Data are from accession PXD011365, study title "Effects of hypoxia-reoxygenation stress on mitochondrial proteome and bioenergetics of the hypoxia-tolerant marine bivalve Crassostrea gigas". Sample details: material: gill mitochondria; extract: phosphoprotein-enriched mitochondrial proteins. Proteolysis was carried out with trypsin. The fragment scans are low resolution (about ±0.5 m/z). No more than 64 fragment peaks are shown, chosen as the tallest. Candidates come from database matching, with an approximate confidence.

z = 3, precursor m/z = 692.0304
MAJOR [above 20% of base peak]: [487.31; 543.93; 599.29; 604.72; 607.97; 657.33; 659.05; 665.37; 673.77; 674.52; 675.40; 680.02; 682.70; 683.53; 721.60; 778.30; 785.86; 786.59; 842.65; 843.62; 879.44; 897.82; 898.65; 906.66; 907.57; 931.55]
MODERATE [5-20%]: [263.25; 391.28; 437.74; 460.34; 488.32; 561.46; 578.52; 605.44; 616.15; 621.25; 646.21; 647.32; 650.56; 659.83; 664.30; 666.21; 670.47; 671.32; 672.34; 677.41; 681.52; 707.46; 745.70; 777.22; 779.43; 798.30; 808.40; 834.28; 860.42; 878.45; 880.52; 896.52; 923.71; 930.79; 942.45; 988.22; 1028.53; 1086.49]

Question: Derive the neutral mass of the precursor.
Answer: That works out to 2073.069 Da: (m/z − 1.00728) × 3.

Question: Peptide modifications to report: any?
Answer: None to report.

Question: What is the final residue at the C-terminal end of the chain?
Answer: R, that is, arginine.

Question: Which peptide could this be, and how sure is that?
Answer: VYQLENIKPDDLDKVER
Probability correct: 99%
Other possibilities: none in contention

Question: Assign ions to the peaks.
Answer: b_2 at 263.25 | b_3 at 391.28 | y_9^2 at 543.93 | y_15^3 at 604.72 | y_10^2 at 607.97 | y_5 at 646.21 | y_11^2 at 664.30 | y_12^2 at 721.60 | y_13^2 at 785.86 | y_14^2 at 842.65 | b_7 at 860.42 | y_15^2 at 906.66 | y_16^2 at 988.22 | y_9 at 1086.49

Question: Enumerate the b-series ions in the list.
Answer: b2, b3 and b7.